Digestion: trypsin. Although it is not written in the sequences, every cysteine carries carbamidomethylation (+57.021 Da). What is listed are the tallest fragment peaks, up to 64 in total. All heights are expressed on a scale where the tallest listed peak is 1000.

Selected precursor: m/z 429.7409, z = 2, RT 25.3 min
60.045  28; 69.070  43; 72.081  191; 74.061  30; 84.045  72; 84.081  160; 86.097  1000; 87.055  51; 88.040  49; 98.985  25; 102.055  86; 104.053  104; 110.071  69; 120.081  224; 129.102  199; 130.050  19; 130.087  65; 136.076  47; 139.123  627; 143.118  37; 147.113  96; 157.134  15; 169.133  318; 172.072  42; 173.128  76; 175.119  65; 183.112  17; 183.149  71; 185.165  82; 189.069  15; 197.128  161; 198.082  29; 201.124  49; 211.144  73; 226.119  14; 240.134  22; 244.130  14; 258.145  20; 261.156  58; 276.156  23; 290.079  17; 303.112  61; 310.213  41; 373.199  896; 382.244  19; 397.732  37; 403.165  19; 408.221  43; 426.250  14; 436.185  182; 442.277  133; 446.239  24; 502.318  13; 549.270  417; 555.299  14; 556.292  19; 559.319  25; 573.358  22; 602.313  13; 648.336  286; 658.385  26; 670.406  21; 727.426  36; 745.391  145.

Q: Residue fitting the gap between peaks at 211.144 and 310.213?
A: The gap comes to 99.069. The residue that fits is valine (V), residue mass 99.068.

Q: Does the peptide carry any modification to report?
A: None to report.

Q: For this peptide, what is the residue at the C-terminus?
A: K = lysine.

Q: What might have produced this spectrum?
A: IPVICEK (confident)

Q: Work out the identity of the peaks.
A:
72.081: immonium V
84.045: immonium E-18
84.081: immonium K-17
86.097: immonium L/I
102.055: immonium E
129.102: y1-18
130.087: y1-17
147.113: y1
169.133: PV-28 internal
183.149: a2
197.128: PV internal
211.144: b2
258.145: y2-18
276.156: y2
290.079: CE internal
310.213: b3
373.199: y6^2+
403.165: ICE internal
436.185: y3
549.270: y4
648.336: y5
745.391: y6

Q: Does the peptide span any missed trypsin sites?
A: No missed sites.

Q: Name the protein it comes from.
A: Autophagy-related protein (SMACR_02305, A0A8S8ZTG1), residues 29 to 35; the same sequence is also encoded elsewhere (other genes: 1).